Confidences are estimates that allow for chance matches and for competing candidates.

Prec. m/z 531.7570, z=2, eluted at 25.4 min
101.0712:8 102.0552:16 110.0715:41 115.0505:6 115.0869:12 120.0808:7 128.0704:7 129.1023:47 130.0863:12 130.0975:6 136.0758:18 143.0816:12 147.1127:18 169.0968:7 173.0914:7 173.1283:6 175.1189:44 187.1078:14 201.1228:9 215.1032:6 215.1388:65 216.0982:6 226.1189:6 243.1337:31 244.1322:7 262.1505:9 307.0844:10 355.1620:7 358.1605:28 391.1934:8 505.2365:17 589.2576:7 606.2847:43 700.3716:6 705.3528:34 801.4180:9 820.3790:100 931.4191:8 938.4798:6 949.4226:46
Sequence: IEDVTNTDR
Est. probability: 99%
Could also be: none in contention
Mods: none
Mass error: +0.5 ppm
Backbone bonds with an ion: 7 of 8
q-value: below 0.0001
Taxon: Drosophila melanogaster
Order not shown by the fragments: T7-D8
Peak labels:
mz,ion
102.0552,immonium E
173.1283,int(VT-CO)
175.1189,y1
187.1078,int(DV-CO)
201.1228,int(VT)
215.1032,int(DV)
215.1388,a2
216.0982,int(TN)
243.1337,b2
358.1605,b3
391.1934,y3
505.2365,y4
589.2576,y5-NH3
606.2847,y5
705.3528,y6
820.3790,y7
931.4191,y8-H2O
949.4226,y8

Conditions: The sample comes from Drosophila melanogaster. The digesting enzyme was trypsin. Instrument = Q Exactive; fragmentation = HCD.